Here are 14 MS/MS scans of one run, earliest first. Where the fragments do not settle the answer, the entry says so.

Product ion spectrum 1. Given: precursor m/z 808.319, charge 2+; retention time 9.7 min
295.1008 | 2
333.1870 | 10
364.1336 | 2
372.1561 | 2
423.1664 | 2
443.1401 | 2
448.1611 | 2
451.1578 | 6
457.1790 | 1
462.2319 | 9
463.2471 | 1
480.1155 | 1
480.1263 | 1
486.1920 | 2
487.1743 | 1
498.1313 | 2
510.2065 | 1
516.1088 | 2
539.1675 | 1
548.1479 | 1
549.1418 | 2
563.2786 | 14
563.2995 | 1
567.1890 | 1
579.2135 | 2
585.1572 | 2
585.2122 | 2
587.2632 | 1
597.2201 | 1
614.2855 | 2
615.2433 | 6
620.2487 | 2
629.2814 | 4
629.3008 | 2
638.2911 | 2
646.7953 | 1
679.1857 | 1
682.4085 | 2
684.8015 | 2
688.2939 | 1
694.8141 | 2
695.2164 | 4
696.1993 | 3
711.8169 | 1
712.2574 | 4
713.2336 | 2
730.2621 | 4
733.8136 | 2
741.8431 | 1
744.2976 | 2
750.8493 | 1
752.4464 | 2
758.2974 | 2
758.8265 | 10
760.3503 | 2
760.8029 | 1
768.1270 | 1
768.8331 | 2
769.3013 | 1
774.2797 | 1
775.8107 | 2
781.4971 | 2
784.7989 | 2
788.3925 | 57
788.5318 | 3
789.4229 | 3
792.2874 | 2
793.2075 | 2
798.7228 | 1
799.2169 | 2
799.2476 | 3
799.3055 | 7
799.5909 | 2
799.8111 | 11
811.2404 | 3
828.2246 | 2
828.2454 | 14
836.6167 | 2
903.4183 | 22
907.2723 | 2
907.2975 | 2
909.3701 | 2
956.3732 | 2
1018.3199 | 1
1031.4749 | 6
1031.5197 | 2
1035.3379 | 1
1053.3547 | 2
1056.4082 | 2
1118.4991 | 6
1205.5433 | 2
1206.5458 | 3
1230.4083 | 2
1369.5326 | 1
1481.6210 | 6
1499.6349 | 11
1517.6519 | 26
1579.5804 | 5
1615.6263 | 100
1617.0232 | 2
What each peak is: 333.1870 (y3) | 462.2319 (y4) | 563.2786 (y5) | 788.3925 (y7) | 903.4183 (y8) | 1031.4749 (y9) | 1118.4991 (y10) | 1205.5433 (y11) | 585.1572 (b5) | 828.2454 (b7) | 1053.3547 (b9) | 694.8141 (y13-H3PO4^2) | 480.1155 (b4-H2O) | 487.1743 (b5-H3PO4) | 615.2433 (b6-H3PO4) | 730.2621 (b7-H3PO4) | 1035.3379 (b9-H2O) | 799.3055 (p-H2O^2) | 799.8111 (p-NH3^2) | 1615.6263 (p) | 1206.5458 (y11 13C)
Match: ENS[Phospho]SSQDPQTEGTR (confidence 0.90) or ENSS[Phospho]SQDPQTEGTR (confidence 0.10)
Chemical formula: C58H95N20O32P; Order not fixed by the main ion series: E1-S3, P8-Q9, G12-R14

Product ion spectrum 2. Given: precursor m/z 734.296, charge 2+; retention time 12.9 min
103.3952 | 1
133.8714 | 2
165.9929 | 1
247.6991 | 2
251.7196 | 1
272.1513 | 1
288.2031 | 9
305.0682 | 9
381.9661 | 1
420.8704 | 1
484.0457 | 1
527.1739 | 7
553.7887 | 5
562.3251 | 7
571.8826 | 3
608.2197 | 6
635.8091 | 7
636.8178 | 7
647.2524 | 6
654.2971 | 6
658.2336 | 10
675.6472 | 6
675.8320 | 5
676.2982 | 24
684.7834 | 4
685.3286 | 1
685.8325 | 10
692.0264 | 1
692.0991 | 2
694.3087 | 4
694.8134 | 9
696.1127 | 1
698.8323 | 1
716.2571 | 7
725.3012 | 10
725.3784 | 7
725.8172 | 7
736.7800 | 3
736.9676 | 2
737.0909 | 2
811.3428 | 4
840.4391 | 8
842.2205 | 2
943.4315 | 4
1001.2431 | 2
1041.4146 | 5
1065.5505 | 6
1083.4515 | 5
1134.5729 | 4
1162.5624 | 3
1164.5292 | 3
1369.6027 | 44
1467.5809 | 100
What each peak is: 288.2031 (y2) | 305.0682 (b2) | 658.2336 (b5) | 840.4391 (y8-H3PO4) | 1065.5505 (y10-H3PO4) | 725.3012 (p-H2O^2) | 1467.5809 (p)
Match: HS[Phospho]PQQPSNGS[Phospho]LR (confidence 0.45) or HS[Phospho]PQQPS[Phospho]NGSLR (confidence 0.40)

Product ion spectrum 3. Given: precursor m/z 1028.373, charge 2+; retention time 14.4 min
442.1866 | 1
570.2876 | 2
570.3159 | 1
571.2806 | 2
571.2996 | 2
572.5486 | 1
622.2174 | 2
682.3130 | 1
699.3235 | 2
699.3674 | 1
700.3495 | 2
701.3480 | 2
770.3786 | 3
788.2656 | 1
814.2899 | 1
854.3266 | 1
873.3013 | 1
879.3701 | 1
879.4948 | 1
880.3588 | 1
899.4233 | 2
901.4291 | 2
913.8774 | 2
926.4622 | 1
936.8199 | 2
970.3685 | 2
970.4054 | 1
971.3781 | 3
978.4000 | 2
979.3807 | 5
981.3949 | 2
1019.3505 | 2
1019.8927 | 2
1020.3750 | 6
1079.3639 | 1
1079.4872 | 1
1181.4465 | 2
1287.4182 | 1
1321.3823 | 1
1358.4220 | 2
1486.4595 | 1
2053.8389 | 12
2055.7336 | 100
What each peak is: 788.2656 (y6) | 1486.4595 (y12) | 570.2876 (b5) | 699.3235 (b6) | 770.3786 (b7) | 899.4233 (b8) | 1181.4465 (b10) | 682.3130 (b6-NH3) | 979.3807 (p-H3PO4^2) | 1019.3505 (p-H2O^2) | 2055.7336 (p)
Match: ALEQQEAES[Phospho]DSS[Phospho]DTEEK (confidence 0.40) or ALEQQEAES[Phospho]DSSDT[Phospho]EEK (confidence 0.30) or ALEQQEAES[Phospho]DS[Phospho]SDTEEK (confidence 0.10) or ALEQQEAESDS[Phospho]S[Phospho]DTEEK (confidence 0.05)

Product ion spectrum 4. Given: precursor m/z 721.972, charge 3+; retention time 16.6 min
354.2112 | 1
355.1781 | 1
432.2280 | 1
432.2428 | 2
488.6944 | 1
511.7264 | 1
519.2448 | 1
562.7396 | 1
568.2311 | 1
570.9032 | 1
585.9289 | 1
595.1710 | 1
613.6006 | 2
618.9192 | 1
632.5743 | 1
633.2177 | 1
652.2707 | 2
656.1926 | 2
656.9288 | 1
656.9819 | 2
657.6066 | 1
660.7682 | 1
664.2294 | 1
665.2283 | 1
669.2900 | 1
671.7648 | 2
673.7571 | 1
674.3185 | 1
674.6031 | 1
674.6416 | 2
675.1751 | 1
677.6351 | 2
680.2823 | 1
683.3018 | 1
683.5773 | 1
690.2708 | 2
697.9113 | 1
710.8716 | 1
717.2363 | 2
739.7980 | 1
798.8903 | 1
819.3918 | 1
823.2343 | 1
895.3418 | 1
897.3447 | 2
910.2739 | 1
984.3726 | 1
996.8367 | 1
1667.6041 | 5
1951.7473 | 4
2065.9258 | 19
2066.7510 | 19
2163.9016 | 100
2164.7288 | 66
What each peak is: 1667.6041 (y14) | 673.7571 (b11^2) | 354.2112 (y3-H2O) | 568.2311 (b10-H3PO4^2) | 2163.9016 (p)
Match: RSRPTS[Phospho]EGS[Phospho]DIESTEPQK (confidence 0.20) or RS[Phospho]RPTSEGS[Phospho]DIESTEPQK (confidence 0.15) or RSRPT[Phospho]SEGS[Phospho]DIESTEPQK (confidence 0.10) or RS[Phospho]RPTS[Phospho]EGSDIESTEPQK (confidence 0.05)

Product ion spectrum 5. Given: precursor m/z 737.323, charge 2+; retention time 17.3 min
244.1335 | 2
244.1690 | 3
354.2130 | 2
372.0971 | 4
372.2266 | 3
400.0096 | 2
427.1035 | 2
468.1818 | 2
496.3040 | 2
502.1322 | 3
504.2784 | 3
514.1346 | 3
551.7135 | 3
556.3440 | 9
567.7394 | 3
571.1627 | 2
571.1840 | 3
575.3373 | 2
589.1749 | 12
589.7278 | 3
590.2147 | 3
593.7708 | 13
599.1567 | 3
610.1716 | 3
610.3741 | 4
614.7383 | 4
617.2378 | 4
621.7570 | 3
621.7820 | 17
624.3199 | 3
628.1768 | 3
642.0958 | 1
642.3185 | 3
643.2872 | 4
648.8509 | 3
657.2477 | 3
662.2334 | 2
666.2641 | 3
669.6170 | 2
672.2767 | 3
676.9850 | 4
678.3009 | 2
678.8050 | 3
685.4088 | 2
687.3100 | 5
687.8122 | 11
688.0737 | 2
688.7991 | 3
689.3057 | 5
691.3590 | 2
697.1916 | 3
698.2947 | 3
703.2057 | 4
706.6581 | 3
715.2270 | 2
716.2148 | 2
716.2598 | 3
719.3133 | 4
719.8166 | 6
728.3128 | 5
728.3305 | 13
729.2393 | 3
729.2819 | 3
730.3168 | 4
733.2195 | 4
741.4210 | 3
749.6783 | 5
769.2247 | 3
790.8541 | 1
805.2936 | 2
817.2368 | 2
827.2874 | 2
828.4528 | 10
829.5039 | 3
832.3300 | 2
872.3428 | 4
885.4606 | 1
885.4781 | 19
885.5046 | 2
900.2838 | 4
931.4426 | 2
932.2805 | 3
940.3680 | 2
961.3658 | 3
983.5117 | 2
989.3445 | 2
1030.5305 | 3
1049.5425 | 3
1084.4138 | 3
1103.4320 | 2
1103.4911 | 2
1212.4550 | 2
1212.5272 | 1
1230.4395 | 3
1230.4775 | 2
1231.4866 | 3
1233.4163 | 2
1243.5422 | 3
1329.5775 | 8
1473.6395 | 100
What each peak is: 244.1690 (y2) | 372.2266 (y3) | 556.3440 (y5) | 741.4210 (y8) | 828.4528 (y9) | 885.4781 (y10) | 621.7820 (y13^2) | 1329.5775 (y14) | 589.1749 (b6) | 733.2195 (b8) | 989.3445 (b12) | 1230.4775 (b14) | 354.2130 (y3-H2O) | 571.1627 (b6-H2O) | 628.1768 (b7-H2O) | 900.2838 (b11-H2O) | 1084.4138 (b13-H2O) | 1212.4550 (b14-H2O) | 728.3128 (p-H2O^2) | 1473.6395 (p)
Match: GSSGGY[Phospho]GSGGAALQPK (confidence 0.99)
Chemical formula: C58H93N18O25P; Order not fixed by the main ion series: G1-S2, G4-Y6, G9-A11, P15-K16

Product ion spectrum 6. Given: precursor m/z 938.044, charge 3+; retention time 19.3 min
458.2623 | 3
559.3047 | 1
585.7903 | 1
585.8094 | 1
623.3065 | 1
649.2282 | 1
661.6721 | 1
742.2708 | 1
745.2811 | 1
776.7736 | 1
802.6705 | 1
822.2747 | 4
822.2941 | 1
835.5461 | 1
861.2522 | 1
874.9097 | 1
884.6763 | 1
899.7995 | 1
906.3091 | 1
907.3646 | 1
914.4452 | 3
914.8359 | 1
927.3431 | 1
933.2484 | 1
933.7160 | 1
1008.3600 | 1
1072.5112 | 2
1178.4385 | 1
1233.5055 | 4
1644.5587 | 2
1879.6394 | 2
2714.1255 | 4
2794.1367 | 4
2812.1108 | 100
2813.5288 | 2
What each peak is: 458.2623 (y4) | 559.3047 (y5) | 914.4452 (y8) | 1072.5112 (y10) | 649.2282 (b11^2) | 742.2708 (b13^2) | 822.2747 (b14^2) | 2812.1108 (p)
Match: HEPHQDS[Phospho]GEEAEGC[Carbamidomethyl]PSAPEETPVDK (confidence 0.90)
Chemical formula: C111H167N32O50PS; Order not fixed by the main ion series: H1-A11, E12-G13, S16-A17, P18-E20, P22-K25

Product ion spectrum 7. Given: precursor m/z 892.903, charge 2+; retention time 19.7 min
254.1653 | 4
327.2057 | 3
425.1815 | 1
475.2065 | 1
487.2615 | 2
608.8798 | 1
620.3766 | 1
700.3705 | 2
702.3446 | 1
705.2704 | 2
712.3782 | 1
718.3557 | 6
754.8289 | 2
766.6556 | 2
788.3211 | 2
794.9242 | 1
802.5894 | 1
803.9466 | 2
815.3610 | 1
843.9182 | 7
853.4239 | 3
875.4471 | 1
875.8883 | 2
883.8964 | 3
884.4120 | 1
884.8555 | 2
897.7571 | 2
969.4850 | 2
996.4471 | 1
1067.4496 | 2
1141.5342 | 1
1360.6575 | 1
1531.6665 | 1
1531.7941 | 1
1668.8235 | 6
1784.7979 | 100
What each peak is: 425.1815 (y3) | 718.3557 (y6) | 1531.6665 (y14) | 254.1653 (b2) | 712.3782 (b7) | 1067.4496 (b10) | 1360.6575 (b13) | 327.2057 (y3-H3PO4) | 620.3766 (y6-H3PO4) | 969.4850 (b10-H3PO4) | 843.9182 (p-H3PO4^2) | 883.8964 (p-H2O^2) | 1784.7979 (p)
Match: RPGNSTVTSS[Phospho]PPVT[Phospho]PK (confidence 0.50) or RPGNSTVTS[Phospho]SPPVT[Phospho]PK (confidence 0.20) or RPGNSTVT[Phospho]SSPPVT[Phospho]PK (confidence 0.20)

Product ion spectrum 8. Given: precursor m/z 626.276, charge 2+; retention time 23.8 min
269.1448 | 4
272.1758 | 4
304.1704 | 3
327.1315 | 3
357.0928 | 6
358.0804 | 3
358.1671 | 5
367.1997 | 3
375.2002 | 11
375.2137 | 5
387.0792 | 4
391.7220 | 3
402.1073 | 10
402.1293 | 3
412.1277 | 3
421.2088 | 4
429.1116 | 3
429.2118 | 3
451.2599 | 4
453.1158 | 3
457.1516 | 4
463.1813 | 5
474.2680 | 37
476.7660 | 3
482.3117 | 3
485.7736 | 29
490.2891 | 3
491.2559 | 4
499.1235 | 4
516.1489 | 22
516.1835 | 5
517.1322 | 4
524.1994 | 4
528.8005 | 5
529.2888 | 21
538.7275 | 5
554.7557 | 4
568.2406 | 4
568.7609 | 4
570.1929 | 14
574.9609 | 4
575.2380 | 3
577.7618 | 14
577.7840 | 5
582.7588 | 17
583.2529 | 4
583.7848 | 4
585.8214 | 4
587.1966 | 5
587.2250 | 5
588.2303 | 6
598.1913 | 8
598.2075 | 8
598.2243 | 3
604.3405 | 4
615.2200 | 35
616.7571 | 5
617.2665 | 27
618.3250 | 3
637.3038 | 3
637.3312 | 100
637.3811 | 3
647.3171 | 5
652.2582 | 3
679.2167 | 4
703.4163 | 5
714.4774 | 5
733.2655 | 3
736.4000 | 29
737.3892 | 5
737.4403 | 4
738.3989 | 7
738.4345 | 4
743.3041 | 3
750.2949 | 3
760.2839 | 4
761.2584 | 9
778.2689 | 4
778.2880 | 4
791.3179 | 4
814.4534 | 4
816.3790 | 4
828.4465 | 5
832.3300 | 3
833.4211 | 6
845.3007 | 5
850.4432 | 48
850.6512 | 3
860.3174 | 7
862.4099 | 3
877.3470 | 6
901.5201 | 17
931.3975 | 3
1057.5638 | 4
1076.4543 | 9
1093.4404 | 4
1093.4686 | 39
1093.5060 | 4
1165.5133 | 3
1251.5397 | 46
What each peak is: 375.2002 (y3) | 474.2680 (y4) | 637.3312 (y5) | 736.4000 (y6) | 850.4432 (y7) | 1093.4686 (y8) | 582.7588 (y9^2) | 402.1073 (b3) | 516.1489 (b4) | 615.2200 (b5) | 778.2880 (b6) | 877.3470 (b7) | 833.4211 (y7-NH3) | 1076.4543 (y8-NH3) | 538.7275 (y8-NH3^2) | 499.1235 (b4-NH3) | 598.1913 (b5-NH3) | 761.2584 (b6-NH3) | 860.3174 (b7-NH3) | 587.2250 (a5) | 617.2665 (p-H2O^2) | 1251.5397 (p) | 358.0804 (int(Y[Phospho]N)) | 457.1516 (int(Y[Phospho]NV))
Match: SAY[Phospho]NVYVAER (confidence 0.99)
Chemical formula: C52H79N14O20P; Order not fixed by the main ion series: A8-R10

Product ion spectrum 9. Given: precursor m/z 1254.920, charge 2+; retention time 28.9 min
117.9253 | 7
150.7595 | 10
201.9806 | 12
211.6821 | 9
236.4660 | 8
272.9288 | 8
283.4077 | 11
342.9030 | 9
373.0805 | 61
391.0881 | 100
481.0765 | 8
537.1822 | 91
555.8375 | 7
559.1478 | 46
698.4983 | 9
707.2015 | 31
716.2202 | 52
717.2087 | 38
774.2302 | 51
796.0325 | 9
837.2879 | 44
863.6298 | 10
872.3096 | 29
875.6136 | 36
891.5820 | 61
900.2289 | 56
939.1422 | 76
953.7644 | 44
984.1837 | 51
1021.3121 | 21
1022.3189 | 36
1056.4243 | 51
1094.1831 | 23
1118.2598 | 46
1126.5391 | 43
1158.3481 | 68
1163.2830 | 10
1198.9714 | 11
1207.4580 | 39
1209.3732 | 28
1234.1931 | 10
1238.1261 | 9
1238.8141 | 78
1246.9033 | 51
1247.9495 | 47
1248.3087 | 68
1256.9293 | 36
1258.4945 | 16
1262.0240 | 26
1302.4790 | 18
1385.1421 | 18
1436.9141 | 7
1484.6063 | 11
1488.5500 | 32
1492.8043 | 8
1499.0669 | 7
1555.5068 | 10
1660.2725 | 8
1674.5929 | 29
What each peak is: 391.0881 (y2) | 1021.3121 (y8) | 716.2202 (b5) | 872.3096 (b7) | 1302.4790 (b11) | 1488.5500 (b13) | 1674.5929 (b15) | 373.0805 (y2-H2O) | 559.1478 (y4-H2O)
Match: DY[Phospho]EEVGVDSVEGEGEEEGEEY[Phospho] (confidence 0.90)
Chemical formula: C97H139N21O53P2; Order not fixed by the main ion series: D1-V5, G6-V7, D8-E11, G12-E13, G14-E15, E16-E19, E20-Y21

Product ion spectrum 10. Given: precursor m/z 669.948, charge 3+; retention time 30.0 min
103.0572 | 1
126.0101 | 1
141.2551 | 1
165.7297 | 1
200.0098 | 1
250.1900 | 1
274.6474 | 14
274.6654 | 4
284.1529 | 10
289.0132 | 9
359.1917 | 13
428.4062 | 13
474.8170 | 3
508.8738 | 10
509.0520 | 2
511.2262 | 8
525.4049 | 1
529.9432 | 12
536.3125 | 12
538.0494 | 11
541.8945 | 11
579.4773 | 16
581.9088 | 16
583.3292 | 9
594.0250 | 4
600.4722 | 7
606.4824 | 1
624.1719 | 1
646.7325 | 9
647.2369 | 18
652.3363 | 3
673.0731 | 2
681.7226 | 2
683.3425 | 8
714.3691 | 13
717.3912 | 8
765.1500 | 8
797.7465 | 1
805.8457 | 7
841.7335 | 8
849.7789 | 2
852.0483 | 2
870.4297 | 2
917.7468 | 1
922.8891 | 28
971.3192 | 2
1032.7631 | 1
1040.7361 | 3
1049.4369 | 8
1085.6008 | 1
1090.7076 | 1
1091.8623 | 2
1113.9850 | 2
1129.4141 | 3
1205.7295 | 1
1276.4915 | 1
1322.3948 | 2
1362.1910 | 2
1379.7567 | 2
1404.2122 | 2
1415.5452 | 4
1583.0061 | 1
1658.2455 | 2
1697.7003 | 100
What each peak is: 274.6474 (y4^2) | 805.8457 (y14^2) | 1697.7003 (y15) | 922.8891 (y16^2) | 1049.4369 (b10) | 646.7325 (b11^2)
Match: YFSGAHDGDVY[Phospho]PAWSQK (confidence 0.85)
Chemical formula: C89H119N22O30P; Order not fixed by the main ion series: G4-V10, P12-A13, W14-K17

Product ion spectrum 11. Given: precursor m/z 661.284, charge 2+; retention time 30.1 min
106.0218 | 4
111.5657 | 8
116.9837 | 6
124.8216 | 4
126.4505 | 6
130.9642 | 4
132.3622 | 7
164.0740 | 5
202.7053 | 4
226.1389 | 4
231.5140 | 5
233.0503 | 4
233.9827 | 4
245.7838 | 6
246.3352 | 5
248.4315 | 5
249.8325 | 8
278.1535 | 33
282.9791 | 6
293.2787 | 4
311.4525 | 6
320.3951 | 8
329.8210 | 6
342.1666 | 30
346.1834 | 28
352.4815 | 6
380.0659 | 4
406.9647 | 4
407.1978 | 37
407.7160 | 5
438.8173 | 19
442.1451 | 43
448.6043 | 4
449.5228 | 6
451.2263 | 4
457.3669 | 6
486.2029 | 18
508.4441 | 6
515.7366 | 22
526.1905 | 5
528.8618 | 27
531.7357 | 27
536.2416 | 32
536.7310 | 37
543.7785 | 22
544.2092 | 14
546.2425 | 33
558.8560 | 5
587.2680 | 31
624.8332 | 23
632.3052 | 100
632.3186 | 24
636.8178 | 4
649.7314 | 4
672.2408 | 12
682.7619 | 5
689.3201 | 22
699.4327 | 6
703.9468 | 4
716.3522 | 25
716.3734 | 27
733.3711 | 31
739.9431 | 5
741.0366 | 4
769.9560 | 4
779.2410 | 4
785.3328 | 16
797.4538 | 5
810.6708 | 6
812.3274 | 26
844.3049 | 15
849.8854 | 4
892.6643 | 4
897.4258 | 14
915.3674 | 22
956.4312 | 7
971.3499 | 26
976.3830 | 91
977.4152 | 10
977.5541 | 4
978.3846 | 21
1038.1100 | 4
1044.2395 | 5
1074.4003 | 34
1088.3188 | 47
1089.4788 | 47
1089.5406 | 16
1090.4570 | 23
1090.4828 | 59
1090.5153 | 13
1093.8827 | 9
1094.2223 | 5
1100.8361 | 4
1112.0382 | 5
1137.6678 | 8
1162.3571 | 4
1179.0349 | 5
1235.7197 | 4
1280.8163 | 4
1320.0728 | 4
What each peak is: 278.1535 (y2) | 407.1978 (y3) | 632.3052 (y5) | 976.3830 (y7) | 1089.4788 (y8) | 346.1834 (b3) | 915.3674 (b7) | 536.2416 (y8-H2O^2) | 536.7310 (y8-NH3^2) | 672.2408 (b5-H2O) | 486.2029 (int(PQEM)) | 1090.4828 (y8 13C)
Match: TMLY[Phospho]TPQEMK (confidence 0.98)
Chemical formula: C54H89N12O20PS2; Order not fixed by the main ion series: T1-M2, Y4-T5, P6-Q7, M9-K10

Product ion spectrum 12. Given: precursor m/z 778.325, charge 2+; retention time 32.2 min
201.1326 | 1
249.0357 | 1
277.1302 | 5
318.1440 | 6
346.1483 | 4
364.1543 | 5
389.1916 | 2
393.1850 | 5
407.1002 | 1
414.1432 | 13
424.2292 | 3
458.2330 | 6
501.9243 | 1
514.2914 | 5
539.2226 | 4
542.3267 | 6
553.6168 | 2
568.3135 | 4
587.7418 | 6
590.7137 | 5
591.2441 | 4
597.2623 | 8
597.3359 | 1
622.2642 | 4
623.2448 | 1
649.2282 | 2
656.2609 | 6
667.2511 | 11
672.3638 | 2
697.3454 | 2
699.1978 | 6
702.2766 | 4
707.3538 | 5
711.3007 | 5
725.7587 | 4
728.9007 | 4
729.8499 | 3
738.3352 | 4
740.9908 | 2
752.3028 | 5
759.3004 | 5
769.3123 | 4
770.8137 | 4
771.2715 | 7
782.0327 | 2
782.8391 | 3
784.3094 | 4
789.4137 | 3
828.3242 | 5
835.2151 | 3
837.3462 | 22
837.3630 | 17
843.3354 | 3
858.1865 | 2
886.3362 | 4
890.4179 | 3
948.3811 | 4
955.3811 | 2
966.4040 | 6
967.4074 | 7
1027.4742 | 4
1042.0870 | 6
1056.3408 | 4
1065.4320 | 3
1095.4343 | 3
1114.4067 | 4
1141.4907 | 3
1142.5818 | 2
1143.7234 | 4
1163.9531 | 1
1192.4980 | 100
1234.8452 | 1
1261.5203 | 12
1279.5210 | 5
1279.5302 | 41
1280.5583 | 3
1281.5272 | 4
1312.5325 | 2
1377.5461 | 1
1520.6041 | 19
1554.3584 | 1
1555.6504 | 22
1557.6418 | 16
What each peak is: 667.2511 (y4) | 837.3462 (y6) | 966.4040 (y7) | 1095.4343 (y8) | 1192.4980 (y9) | 1279.5210 (y10) | 364.1543 (b3) | 948.3811 (y7-H2O) | 539.2226 (y8-H2O^2) | 587.7418 (y9-H2O^2) | 1261.5203 (y10-H2O) | 1114.4067 (b9-H2O) | 769.3123 (p-H2O^2) | 1555.6504 (p) | 414.1432 (int(GLY[Phospho])) | 967.4074 (y7 13C)
Match: EFSPEEGLY[Phospho]YNK (confidence 0.90) or EFSPEEGLYY[Phospho]NK (confidence 0.10)
Chemical formula: C68H95N14O26P; Order not fixed by the main ion series: E1-F2, G7-L8, Y9-K12

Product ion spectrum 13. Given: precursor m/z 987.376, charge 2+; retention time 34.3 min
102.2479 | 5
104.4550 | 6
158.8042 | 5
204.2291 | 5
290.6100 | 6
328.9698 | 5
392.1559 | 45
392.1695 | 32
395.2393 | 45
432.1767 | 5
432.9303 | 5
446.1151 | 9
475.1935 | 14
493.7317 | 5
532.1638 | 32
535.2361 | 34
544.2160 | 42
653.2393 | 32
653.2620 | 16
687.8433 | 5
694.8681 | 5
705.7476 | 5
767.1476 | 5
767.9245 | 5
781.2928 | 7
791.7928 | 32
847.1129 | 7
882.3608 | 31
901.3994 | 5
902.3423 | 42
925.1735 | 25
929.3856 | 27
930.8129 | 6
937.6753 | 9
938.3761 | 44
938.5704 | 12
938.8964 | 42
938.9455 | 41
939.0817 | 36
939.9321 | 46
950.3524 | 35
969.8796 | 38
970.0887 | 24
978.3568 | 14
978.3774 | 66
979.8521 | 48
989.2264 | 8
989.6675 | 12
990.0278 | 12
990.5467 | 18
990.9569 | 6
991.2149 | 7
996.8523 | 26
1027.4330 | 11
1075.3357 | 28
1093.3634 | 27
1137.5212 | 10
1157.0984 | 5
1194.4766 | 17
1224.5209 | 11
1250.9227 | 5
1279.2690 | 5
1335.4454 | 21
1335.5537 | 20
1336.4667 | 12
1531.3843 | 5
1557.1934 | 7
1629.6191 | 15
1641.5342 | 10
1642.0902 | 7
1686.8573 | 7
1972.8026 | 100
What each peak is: 475.1935 (y3) | 791.7928 (y13^2) | 392.1559 (b5) | 653.2393 (b7) | 781.2928 (b8) | 950.3524 (y17-NH3^2) | 938.3761 (p-H3PO4^2) | 978.3568 (p-H2O^2)
Match: GGGGYTC[Carbamidomethyl]QSGSGWDEFT[Phospho]K (confidence 0.40) or GGGGYTC[Carbamidomethyl]QS[Phospho]GSGWDEFTK (confidence 0.10) or GGGGYTC[Carbamidomethyl]QSGS[Phospho]GWDEFTK (confidence 0.10)

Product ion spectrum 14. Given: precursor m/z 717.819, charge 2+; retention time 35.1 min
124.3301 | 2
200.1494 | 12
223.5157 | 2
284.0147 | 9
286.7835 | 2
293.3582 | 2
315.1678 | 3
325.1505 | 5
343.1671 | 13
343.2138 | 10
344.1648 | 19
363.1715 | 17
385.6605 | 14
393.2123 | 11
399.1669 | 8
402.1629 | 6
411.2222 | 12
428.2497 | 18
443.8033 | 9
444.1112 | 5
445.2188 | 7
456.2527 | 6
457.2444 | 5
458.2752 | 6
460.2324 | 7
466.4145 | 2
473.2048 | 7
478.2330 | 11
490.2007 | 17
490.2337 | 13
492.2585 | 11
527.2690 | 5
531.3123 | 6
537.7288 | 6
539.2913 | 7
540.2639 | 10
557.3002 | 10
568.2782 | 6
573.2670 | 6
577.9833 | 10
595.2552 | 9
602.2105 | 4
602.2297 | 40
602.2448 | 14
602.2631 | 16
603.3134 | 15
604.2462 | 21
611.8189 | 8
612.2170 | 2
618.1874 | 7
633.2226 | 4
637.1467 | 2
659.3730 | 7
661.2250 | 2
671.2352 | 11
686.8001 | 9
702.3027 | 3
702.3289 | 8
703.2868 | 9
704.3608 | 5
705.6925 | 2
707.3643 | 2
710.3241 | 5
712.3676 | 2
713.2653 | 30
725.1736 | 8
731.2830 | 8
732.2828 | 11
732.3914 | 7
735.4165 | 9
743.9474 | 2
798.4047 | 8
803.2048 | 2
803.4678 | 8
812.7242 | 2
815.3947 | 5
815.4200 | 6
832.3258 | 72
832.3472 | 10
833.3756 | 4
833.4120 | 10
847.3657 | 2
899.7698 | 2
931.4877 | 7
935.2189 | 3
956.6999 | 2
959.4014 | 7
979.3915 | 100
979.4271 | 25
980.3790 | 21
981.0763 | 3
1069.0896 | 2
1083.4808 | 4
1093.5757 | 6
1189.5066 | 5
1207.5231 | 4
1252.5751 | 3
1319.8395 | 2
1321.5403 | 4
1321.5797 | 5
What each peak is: 602.2297 (y4) | 731.2830 (y5) | 832.3258 (y6) | 979.3915 (y7) | 490.2007 (y7^2) | 1321.5403 (y10) | 343.1671 (b3) | 456.2527 (b4) | 603.3134 (b5) | 704.3608 (b6) | 833.4120 (b7) | 713.2653 (y5-H2O) | 537.7288 (y8-H2O^2) | 1189.5066 (y9-NH3) | 595.2552 (y9-NH3^2) | 325.1505 (b3-H2O) | 815.3947 (b7-H2O) | 315.1678 (a3) | 428.2497 (a4) | 490.2337 (int(DNIF))
Match: IDNIFTEPY[Phospho]SR (confidence 0.99)
Chemical formula: C61H92N15O23P; Order not fixed by the main ion series: D2-N3, P8-R11

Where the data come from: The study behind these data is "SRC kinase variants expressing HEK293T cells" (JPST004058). The sample was obtained from Homo sapiens. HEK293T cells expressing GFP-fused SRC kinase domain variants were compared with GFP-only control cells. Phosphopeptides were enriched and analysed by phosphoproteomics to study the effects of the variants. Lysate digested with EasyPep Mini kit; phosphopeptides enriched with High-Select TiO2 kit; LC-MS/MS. Experimental condition: strain: HEK293T; material: cell lysate; extract: TiO2 phosphopeptide enrichment. Protein digestion was performed with trypsin.